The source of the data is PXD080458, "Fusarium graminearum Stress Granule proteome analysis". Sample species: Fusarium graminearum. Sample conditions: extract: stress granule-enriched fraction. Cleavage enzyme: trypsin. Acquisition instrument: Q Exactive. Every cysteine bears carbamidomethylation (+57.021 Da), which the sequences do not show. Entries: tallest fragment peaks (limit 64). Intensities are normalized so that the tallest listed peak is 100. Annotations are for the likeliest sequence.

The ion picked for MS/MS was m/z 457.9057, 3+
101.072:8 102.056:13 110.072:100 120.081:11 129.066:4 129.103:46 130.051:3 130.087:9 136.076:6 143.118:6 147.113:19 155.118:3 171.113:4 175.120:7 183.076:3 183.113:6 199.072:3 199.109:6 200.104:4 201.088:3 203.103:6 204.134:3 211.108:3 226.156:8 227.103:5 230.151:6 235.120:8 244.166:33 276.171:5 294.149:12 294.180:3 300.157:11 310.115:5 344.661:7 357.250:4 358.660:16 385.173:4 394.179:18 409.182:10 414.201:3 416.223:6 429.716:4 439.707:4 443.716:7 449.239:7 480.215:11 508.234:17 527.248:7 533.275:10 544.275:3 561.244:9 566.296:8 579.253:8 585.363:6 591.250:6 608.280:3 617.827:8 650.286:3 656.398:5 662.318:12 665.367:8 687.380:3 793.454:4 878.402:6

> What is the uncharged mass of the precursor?
1370.695 Da = 3 × (m/z − 1.00728).

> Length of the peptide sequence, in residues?
Number of residues: 12.

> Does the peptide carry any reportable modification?
None.

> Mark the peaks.
147.11 (y1+ +K), 244.17 (y2+ +P), 357.25 (y3+ +L), 585.36 (y5+ +VE), 656.40 (y6+ +A), 793.45 (y7+ +H), 617.83 (y11++), 235.12 (b2+ +HP), 579.25 (b5+ +ESQ), 358.66 (b6++ +H), 394.18 (b7++ +A), 443.72 (b8++ +V), 508.23 (b9++ +E), 129.10 (y1-H2O+), 130.09 (y1-NH3+), 226.16 (y2-H2O+), 561.24 (b5-H2O+), 385.17 (b7-H2O++), 143.12 (internal AV-CO), 171.11 (internal AV), 199.11 (internal PE-CO), 227.10 (internal PE), 300.16 (internal AVE), 101.07 (immonium Q), 102.06 (immonium E), 110.07 (immonium H)

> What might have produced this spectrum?
HPESQHAVELPK, high

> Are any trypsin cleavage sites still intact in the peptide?
It has none.

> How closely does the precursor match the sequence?
Theoretical m/z = 457.9054, thus error = +0.7 ppm.